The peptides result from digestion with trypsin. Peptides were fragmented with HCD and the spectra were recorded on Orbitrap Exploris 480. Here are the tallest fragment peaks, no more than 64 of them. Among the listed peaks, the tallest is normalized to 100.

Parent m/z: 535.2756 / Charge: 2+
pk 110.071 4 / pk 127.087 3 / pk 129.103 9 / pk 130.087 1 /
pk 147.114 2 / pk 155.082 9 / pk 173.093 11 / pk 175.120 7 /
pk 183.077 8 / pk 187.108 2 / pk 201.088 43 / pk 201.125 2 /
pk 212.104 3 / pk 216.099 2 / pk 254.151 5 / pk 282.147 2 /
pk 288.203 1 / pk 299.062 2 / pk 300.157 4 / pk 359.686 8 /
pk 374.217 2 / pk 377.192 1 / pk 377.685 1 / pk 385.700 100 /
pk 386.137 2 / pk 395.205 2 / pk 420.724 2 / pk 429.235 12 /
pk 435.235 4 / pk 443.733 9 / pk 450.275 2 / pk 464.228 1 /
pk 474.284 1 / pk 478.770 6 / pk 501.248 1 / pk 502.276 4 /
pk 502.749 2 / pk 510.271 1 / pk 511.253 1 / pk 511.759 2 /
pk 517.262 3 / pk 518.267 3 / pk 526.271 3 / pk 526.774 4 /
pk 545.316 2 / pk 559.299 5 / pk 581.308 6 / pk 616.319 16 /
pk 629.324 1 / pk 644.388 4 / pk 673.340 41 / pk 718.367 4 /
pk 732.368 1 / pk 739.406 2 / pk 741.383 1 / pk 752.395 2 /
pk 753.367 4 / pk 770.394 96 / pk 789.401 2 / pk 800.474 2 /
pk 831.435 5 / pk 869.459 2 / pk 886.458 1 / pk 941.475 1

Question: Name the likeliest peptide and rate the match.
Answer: EAVPGGGGAAQR 0.99

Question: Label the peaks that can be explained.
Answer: 127.087 = internal PG-CO | 155.082 = internal PG | 173.093 = a2 | 175.120 = y1 | 183.077 = b2-H2O | 201.088 = b2 | 212.104 = internal PGG | 254.151 = internal VPG | 282.147 = b3-H2O | 300.157 = b3 | 374.217 = y3 | 385.700 = y9^2 | 435.235 = y10^2 | 502.276 = y5 | 511.253 = b6 | 526.271 = prec-H2O^2 | 526.774 = prec-H2O^2 iso1 | 559.299 = y6 | 616.319 = y7 | 673.340 = y8 | 753.367 = y9-NH3 | 770.394 = y9 | 869.459 = y10